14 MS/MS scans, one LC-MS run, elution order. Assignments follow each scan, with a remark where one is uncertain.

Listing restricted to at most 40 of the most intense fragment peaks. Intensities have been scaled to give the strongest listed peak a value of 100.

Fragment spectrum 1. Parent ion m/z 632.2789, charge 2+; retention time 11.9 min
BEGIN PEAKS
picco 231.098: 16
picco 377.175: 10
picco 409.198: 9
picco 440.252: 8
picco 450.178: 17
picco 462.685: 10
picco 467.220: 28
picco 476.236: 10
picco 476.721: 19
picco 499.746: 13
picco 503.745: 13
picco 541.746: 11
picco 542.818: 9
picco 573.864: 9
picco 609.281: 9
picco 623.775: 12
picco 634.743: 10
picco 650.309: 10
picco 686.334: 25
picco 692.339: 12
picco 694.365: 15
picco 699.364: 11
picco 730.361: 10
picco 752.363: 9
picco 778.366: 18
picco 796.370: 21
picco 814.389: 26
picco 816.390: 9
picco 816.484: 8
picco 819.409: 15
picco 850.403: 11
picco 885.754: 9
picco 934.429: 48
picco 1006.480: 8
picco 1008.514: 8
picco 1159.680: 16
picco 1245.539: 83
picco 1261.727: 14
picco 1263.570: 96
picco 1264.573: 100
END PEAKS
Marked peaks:
450.178 y3 +HMY
819.409 y6 +KIQ
686.334 b6
814.389 b7 +Q
476.236 b8++ +H
541.746 b9++ +M
796.370 b7-H2O
934.429 b8-NH3
467.220 b8-H2O++
231.098 a2
623.775 prec-NH3++
1263.570 prec
1264.573 prec M+1
Proposed peptide: EEGEKIQHMY
Reliability: probable
Species: Homo sapiens

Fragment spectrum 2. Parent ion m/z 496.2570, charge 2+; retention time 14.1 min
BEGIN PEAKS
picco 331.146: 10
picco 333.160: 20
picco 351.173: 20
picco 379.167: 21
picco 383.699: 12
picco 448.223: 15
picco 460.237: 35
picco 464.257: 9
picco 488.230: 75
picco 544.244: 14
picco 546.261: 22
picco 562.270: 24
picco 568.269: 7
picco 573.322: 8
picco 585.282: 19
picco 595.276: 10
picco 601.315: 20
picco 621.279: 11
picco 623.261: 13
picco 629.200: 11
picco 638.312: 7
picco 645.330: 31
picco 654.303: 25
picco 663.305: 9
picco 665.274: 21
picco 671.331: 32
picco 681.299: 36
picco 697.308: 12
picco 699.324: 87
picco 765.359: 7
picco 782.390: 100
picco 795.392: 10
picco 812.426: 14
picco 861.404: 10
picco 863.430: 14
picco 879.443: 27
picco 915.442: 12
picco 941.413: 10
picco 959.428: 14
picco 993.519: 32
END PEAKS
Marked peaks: none made
Proposed peptide: no peptide assigned
A peptide near this m/z would explain some peaks: NPHVNHLY (2+, m/z 497.24): b4 448.223, y4 546.261, b5 562.270, y5 645.330, b6 699.324, y6 782.390, b7 812.426, y7 879.443

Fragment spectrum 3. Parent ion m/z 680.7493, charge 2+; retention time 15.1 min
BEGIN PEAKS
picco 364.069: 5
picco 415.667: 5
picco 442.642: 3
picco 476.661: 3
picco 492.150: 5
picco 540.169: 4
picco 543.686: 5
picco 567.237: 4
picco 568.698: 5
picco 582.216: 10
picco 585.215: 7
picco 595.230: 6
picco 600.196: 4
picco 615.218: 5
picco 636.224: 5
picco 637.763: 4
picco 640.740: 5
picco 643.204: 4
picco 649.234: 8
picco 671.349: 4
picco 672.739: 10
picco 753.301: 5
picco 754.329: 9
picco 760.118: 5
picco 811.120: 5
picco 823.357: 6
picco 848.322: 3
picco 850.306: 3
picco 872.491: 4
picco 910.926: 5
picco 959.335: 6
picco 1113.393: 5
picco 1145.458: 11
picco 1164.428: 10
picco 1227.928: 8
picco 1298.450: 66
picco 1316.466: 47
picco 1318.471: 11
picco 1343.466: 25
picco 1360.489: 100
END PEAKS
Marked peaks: none made
Proposed peptide: no reliable match

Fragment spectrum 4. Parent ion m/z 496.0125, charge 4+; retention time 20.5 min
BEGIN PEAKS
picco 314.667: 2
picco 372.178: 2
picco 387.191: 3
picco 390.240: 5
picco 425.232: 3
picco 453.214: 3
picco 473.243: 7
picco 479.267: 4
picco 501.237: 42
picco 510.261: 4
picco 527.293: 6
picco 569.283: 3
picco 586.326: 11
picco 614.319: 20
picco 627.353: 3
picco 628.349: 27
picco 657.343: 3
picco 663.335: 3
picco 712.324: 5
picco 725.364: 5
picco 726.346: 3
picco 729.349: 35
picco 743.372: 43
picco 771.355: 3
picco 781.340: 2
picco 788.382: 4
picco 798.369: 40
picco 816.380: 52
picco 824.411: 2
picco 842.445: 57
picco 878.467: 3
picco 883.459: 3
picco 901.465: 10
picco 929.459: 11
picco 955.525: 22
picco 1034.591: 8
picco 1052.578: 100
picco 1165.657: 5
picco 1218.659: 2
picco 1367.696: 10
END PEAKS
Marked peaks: none made
Proposed peptide: none found

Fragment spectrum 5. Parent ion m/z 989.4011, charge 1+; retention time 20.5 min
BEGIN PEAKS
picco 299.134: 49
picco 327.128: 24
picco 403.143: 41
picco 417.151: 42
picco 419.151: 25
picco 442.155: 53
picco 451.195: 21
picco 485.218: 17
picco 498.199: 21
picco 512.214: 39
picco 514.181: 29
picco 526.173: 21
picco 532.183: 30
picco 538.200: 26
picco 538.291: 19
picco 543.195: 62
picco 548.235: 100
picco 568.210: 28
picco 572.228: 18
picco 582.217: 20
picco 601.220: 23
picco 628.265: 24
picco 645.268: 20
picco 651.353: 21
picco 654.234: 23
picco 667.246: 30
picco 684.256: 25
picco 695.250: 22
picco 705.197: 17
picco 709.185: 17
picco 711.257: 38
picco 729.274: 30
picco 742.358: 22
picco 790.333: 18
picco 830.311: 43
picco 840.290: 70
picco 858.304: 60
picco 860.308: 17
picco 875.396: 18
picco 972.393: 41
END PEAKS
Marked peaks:
548.235 y5
327.128 b2 +YY
442.155 b3 +D
543.195 b4 +T
729.274 b6 +GE
858.304 b7 +E
645.268 y6-H2O
582.217 b5-H2O
711.257 b6-H2O
840.290 b7-H2O
299.134 a2
830.311 a7
972.393 prec-NH3
403.143 int DTGE
417.151 int TGEE
Proposed peptide: YYDTGEEL
Reliability: probable
Species: Homo sapiens

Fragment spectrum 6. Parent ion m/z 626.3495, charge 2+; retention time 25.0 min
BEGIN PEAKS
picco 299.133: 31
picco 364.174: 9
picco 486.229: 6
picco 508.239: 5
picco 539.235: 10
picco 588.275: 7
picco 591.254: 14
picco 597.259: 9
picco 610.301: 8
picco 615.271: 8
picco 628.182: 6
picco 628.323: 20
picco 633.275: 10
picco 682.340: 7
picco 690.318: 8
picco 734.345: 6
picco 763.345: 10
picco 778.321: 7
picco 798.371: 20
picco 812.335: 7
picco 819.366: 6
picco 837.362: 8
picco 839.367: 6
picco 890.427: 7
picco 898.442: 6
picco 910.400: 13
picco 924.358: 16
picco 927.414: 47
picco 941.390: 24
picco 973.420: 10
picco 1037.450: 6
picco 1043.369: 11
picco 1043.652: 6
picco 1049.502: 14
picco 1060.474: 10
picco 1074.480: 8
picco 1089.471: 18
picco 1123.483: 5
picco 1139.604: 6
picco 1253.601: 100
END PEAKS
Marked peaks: none made
Proposed peptide: none found

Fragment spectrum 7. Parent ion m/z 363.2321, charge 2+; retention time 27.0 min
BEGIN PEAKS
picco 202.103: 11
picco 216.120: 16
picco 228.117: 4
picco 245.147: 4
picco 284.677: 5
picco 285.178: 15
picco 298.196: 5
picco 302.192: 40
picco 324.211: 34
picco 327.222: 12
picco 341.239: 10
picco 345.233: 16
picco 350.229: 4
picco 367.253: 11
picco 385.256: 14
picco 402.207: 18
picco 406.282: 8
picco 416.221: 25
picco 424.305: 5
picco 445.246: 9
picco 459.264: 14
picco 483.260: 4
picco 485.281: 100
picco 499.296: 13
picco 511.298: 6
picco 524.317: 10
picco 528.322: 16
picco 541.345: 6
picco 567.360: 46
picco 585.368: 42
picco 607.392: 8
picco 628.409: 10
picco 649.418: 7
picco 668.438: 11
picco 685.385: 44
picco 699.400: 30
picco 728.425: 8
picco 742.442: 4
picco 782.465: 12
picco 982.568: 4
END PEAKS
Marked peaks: none made
Proposed peptide: no peptide assigned

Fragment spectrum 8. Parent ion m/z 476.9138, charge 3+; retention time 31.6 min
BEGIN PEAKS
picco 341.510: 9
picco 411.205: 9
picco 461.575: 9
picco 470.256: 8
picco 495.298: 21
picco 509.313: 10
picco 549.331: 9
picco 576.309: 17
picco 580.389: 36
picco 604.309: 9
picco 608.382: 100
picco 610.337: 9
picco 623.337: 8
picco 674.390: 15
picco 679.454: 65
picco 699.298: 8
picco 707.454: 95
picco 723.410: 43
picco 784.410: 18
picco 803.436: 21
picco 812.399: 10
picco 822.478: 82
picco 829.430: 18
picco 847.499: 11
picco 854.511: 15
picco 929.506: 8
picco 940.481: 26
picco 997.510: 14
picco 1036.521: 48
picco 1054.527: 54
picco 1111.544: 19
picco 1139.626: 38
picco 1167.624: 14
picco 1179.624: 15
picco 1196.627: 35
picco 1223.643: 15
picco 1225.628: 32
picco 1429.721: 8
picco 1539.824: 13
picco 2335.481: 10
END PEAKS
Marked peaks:
674.390 b7
997.510 b10 +HVS
1054.527 b11 +G
1167.624 b12 +L
1036.521 b11-H2O
Proposed peptide: SLSSVLSHVSGLGW
Reliability: possible
Competing matches: YNYLDKNLTVSV (unlikely)
Another sequence also explains some of the peaks.

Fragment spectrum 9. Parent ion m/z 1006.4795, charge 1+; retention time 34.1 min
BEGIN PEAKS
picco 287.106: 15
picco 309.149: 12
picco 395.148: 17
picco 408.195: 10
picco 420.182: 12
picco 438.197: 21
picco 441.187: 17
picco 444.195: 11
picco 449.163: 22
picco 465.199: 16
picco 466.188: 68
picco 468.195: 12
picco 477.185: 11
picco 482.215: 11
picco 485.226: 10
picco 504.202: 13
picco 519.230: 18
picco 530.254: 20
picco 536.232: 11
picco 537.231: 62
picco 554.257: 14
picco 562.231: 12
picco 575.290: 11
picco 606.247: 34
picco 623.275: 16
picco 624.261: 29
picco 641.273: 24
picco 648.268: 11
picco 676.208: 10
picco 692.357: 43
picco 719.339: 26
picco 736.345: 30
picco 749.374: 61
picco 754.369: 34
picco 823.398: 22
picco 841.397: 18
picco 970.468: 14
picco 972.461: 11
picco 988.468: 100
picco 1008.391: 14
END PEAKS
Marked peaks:
692.357 y7
749.374 y8 +G
554.257 b6
641.273 b7 +S
754.369 b8 +L
841.397 b9 +S
465.199 b5-H2O
466.188 b5-NH3
536.232 b6-H2O
537.231 b6-NH3
623.275 b7-H2O
624.261 b7-NH3
736.345 b8-H2O
823.398 b9-H2O
988.468 prec-H2O
Proposed peptide: QEGPAASLSF
Reliability: confident
Species: Homo sapiens

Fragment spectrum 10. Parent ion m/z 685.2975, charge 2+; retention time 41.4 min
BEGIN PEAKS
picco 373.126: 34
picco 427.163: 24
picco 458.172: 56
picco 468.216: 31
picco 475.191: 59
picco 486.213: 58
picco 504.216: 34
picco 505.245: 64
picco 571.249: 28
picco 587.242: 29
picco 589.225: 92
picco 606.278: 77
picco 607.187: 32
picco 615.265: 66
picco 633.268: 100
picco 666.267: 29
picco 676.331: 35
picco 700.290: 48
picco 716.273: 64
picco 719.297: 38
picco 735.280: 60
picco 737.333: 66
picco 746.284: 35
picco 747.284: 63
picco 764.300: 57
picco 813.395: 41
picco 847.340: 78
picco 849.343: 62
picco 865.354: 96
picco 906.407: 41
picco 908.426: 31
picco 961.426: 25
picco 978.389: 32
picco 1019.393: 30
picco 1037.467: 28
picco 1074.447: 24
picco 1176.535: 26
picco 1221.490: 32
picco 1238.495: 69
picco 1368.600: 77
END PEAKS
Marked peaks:
505.245 y5
606.278 y6 +T
737.333 y7 +M
504.216 b5
633.268 b6 +E
764.300 b7 +M
865.354 b8 +T
1238.495 b12
719.297 y7-H2O
849.343 y8-NH3
961.426 y9-H2O
373.126 b4-H2O
486.213 b5-H2O
615.265 b6-H2O
746.284 b7-H2O
847.340 b8-H2O
978.389 b9-H2O
1221.490 b12-NH3
Proposed peptide: SDTSLEMTMGNAL
Reliability: probable
Species: Homo sapiens

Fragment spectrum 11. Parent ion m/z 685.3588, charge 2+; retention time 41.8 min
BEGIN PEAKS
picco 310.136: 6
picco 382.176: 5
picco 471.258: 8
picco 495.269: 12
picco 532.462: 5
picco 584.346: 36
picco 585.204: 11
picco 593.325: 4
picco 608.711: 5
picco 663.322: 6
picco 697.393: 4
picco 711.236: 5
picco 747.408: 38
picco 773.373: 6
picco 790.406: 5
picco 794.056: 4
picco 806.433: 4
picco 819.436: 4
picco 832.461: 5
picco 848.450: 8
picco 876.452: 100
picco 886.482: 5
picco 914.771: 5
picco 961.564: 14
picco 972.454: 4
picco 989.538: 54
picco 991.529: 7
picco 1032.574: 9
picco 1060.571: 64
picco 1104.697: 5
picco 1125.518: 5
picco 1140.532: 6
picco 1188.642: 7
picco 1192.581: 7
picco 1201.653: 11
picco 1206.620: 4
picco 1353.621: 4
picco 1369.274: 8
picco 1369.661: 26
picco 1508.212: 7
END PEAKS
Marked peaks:
310.136 y2 +QY
471.258 b4
584.346 b5 +L
747.408 b6 +Y
876.452 b7 +E
989.538 b8 +L
495.269 b8++
1060.571 b9 +A
1188.642 b10 +Q
848.450 a7
1032.574 a9
Proposed peptide: RTNVLYELAQY
Reliability: probable
Species: Homo sapiens

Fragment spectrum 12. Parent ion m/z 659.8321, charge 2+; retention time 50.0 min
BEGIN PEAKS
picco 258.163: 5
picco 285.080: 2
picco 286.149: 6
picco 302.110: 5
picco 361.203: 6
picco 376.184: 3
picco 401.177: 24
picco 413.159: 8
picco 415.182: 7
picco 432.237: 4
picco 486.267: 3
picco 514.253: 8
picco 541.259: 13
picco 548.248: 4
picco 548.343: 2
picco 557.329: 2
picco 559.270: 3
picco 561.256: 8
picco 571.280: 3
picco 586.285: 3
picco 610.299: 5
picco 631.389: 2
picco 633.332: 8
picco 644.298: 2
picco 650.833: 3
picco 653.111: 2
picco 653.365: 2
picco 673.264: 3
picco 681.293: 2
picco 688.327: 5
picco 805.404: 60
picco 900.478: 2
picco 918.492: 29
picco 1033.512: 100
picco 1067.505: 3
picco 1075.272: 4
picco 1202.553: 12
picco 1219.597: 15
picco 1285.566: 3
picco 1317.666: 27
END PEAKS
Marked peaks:
361.203 y3 +DKV
432.237 y4 +A
805.404 y7 +FPE
918.492 y8 +L
1033.512 y9 +D
1219.597 y10 +W
610.299 y10++
286.149 b2 +VW
401.177 b3 +D
514.253 b4 +L
900.478 y8-H2O
1202.553 y10-NH3
258.163 a2
486.267 a4
650.833 prec-H2O++
302.110 int WD
376.184 int DLF
413.159 int PEAD
541.259 int PEADK
Proposed peptide: VWDLFPEADKV
Reliability: probable

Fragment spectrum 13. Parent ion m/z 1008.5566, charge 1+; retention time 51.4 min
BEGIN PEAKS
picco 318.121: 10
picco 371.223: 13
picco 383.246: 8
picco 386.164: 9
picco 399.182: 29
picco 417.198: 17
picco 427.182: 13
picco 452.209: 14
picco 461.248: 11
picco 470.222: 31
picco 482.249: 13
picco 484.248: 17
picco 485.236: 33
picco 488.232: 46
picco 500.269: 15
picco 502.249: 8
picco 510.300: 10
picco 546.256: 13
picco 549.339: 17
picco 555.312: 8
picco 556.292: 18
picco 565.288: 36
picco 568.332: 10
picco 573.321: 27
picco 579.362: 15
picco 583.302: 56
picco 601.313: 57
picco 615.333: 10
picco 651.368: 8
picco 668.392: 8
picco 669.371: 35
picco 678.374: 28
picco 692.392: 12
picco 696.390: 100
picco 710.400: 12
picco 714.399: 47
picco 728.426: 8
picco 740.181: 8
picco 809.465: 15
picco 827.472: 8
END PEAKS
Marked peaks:
318.121 b3 +TES
417.198 b4 +V
488.232 b5 +A
601.313 b6 +I
714.399 b7 +L
827.472 b8 +L
399.182 b4-H2O
470.222 b5-H2O
583.302 b6-H2O
696.390 b7-H2O
809.465 b8-H2O
573.321 a6
371.223 int SVAI
Proposed peptide: TESVAILLY
Reliability: probable
Species: Homo sapiens

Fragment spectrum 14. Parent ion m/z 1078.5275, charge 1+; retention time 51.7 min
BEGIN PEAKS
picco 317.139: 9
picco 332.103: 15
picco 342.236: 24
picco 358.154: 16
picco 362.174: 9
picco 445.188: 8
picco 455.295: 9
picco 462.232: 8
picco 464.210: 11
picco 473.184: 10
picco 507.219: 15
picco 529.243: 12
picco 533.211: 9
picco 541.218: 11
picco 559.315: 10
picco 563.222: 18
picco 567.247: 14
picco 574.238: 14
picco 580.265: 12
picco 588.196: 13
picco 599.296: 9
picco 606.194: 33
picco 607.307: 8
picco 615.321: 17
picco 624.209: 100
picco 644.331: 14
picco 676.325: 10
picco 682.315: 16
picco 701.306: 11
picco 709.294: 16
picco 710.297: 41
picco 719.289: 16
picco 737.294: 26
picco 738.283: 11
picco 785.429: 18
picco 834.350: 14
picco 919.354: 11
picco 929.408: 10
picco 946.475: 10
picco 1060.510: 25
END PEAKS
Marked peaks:
342.236 y3 +PLL
624.209 b5
737.294 b6 +I
834.350 b7 +P
606.194 b5-H2O
719.289 b6-H2O
929.408 b8-H2O
709.294 a6
1060.510 prec-H2O
332.103 int TDD
445.188 int TDDI
Proposed peptide: EYTDDIPLL
Reliability: probable
Species: Homo sapiens

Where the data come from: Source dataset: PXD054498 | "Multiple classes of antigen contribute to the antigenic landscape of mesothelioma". The origin of the sample is Homo sapiens. The study maps the HLA class I immunopeptidome of mesothelioma to find candidate vaccine antigens such as cancer-testis antigens, endogenous retrovirus peptides and modified peptides. This deposit holds four pleural effusion cell samples, one per patient with epithelioid mesothelioma, each analysed once; there is no control group. The sample: material: pleural effusion cells; clinical group: epithelioid malignant pleural mesothelioma; extract: HLA class I peptides (W6/32 immunoprecipitation). The workflow contained no protease digestion step. The spectra were recorded on Bruker Daltonics timsTOF series.